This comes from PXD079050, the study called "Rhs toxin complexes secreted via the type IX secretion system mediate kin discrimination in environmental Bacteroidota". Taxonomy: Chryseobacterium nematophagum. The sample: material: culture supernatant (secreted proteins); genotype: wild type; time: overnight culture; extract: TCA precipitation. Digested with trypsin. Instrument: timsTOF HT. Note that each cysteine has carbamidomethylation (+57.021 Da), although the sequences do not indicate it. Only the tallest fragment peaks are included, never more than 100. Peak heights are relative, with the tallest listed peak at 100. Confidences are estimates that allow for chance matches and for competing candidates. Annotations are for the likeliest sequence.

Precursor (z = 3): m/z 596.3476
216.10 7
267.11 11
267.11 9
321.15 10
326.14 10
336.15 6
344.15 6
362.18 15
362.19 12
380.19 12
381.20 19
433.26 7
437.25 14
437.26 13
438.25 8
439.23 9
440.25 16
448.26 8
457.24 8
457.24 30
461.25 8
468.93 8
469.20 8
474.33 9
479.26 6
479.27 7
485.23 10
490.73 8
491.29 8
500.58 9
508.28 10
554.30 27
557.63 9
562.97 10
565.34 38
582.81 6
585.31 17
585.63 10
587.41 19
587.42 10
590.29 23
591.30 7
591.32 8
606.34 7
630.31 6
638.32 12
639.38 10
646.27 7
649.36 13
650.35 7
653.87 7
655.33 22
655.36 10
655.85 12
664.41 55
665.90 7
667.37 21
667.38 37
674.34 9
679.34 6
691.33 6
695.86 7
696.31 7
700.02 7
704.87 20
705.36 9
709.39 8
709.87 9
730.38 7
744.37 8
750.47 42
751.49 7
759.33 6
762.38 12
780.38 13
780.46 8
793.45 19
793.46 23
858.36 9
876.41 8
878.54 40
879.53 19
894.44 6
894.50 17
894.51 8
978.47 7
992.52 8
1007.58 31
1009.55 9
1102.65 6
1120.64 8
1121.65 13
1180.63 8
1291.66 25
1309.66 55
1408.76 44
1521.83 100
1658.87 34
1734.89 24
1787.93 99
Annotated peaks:
ion	m/z
b13-H2O	1408.76
y6	750.47
y8	878.54
b6	667.38
y9	1007.58
b4	457.24
b5	554.30
y5	587.41
b6-H2O	649.36
a6	639.38
b4-H2O	439.23
y4	474.33
b7	780.46
int(YLIT)	491.29
y10	1120.64
b6-NH3	650.35
y12^2	665.90
y10-H2O	1102.65
Best match: INTQPLIQ(deam)GAYLITIK
P(correct): 99%
Modified residues: deamidation on Q8; Elemental formula: C83H139N19O24; Calculated monoisotopic mass: 1786.0240 Da; Error: -1.7 ppm; Explained intensity: 23%; Bond coverage: 8 of 15; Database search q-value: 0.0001; Observed mass: 1786.021 Da; Stretches of unproven order: I1-Q4, G9-A10, I13-K16